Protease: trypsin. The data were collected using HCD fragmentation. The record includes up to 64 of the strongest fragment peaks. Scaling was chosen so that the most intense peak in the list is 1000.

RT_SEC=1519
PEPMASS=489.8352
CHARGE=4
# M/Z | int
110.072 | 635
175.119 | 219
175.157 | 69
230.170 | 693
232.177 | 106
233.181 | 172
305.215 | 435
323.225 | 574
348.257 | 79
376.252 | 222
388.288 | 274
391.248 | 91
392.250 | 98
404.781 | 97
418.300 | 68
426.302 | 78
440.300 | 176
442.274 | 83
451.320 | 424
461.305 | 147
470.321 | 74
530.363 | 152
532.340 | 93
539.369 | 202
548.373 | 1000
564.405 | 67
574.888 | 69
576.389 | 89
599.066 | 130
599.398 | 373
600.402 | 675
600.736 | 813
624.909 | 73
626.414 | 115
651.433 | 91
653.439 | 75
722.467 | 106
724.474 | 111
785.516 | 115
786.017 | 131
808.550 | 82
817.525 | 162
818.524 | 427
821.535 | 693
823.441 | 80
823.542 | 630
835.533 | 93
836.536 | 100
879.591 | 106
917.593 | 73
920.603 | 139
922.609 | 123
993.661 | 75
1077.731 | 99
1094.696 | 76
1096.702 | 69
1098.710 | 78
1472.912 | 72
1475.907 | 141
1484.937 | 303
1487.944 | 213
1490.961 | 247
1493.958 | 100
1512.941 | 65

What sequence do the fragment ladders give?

The uncharged mass of the precursor at m/z 489.8352 (4+) is 1955.312 Da.

The y ladder begins at 19.018 (water plus a proton) and is read from the C-terminus:
y1 451.320: +432.302 = K(+304.21)
y2 548.373: +97.053 = P
y4 1077.731: +529.358 = perhaps K(+304.21) + P (order unknown)
Intact peptide (MH+) less the final y ion: 878.59 = a stretch of undetermined residues

For the b series, read from the N-terminus and start from a proton (1.007):
b1 376.252: +375.245 = A with the terminal +304.21
b2 808.550: +432.298 = K(+304.21)
b3 879.591: +71.041 = A

Reading, N- to C-terminus: [TMTpro]-AK[TMTpro]A[529.358 Da]PK[TMTpro] (unresolved stretches are given as masses).

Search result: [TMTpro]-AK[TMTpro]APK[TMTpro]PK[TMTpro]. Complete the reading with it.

529.358 = PK[TMTpro] (calculated 529.355)
Calculated mass 1955.304 Da; observed 1955.312 Da.

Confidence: confident
Labelled peaks:
m/z 305.215: tag ion
m/z 348.257: a1
m/z 376.252: b1
m/z 404.781: b2^2
m/z 440.300: b3^2
m/z 451.320: y1
m/z 470.321: b5^3
m/z 530.363: y2-18
m/z 539.369: y4^2
m/z 548.373: y2
m/z 574.888: y5^2
m/z 808.550: b2
m/z 879.591: b3
m/z 1077.731: y4